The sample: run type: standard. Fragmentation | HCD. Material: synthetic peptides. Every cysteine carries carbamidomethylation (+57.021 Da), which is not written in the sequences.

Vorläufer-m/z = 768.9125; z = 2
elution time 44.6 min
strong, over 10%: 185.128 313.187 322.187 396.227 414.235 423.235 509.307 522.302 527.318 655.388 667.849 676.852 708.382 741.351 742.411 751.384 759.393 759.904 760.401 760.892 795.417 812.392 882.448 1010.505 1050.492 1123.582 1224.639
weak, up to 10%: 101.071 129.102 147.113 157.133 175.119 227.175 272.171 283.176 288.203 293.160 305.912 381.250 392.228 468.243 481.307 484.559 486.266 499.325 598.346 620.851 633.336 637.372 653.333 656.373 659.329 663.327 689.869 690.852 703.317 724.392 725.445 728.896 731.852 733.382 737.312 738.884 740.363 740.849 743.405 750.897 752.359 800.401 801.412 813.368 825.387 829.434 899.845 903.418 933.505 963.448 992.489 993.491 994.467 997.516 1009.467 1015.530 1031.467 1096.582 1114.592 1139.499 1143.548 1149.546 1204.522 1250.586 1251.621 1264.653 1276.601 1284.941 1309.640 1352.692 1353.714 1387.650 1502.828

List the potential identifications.
ALQTLQSSWVTFR [99%]

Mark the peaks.
1010.505 → y8
760.401 → p-NH3++
759.904 → p-H2O++
882.448 → y7
1224.639 → y10
423.235 → y3
676.852 → y11++
527.318 → b5
509.307 → b5-H2O
1123.582 → y9
313.187 → b3
795.417 → y6
414.235 → b4
667.849 → y11-H2O++
522.302 → y4
708.382 → y5
322.187 → y2
742.411 → b7
185.128 → b2
396.227 → b4-H2O
175.119 → y1
1114.592 → b10
157.133 → a2
499.325 → a5
993.491 → y8-NH3
101.071 → Imm-Q
997.516 → b9-H2O
829.434 → b8
992.489 → y8-H2O
1015.530 → b9
637.372 → b6-H2O
1096.582 → b10-H2O
1352.692 → y11
724.392 → b7-H2O

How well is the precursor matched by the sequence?
Expected m/z 768.9121; deviation +0.5 ppm.

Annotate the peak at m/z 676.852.
The ion at m/z 676.852 is y11++, corresponding to the last 11 residues (QTLQSSWVTFR), charge 2+.

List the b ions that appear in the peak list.
b2, b3, b4, b5, b7, b8, b9 and b10.